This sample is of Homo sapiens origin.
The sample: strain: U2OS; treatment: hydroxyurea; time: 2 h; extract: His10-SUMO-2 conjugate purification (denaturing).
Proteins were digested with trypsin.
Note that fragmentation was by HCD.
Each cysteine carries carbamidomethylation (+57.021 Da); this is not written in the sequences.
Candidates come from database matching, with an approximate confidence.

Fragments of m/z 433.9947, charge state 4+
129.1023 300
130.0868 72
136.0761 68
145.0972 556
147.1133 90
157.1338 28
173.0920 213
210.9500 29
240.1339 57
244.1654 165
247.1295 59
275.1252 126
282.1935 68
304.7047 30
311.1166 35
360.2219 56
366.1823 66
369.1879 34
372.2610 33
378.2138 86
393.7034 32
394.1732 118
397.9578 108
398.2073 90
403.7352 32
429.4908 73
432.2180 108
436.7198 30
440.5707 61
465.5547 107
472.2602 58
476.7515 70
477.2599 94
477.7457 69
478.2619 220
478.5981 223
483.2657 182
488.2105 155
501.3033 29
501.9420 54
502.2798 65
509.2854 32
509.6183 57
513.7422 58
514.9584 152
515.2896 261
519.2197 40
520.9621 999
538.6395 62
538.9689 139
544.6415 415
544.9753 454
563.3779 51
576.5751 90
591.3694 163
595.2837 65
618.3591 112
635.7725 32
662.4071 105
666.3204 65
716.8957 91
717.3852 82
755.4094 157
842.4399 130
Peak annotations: 147.1133 [y1]; 618.3591 [y5]; 755.4094 [y6]; 378.2138 [y6²⁺]; 842.4399 [y7]; 483.2657 [y12³⁺]; 520.9621 [y13³⁺]; 544.6415 [y14³⁺]; 173.0920 [b2]; 129.1023 [y1-H2O]; 130.0868 [y1-NH3]; 476.7515 [y8-H2O²⁺]; 145.0972 [a2]; 429.4908 [precursor-H2O⁴⁺]; 544.9753 [y14³⁺ M+1]
Leading candidate: TALLRAHQSHERVSK, probability 0.99
Mods: none; Chemical formula: C73H125N27O22; Error: +0.3 ppm; Bond coverage: 7 of 14; Protein: Paired amphipathic helix protein Sin3a (SIN3A, Q96ST3); Protein positions: 1190-1204; Protein's organism: Homo sapiens; Precursor neutral mass: 1731.950 Da; Order not shown by the fragments: L4-Q8, E11-S14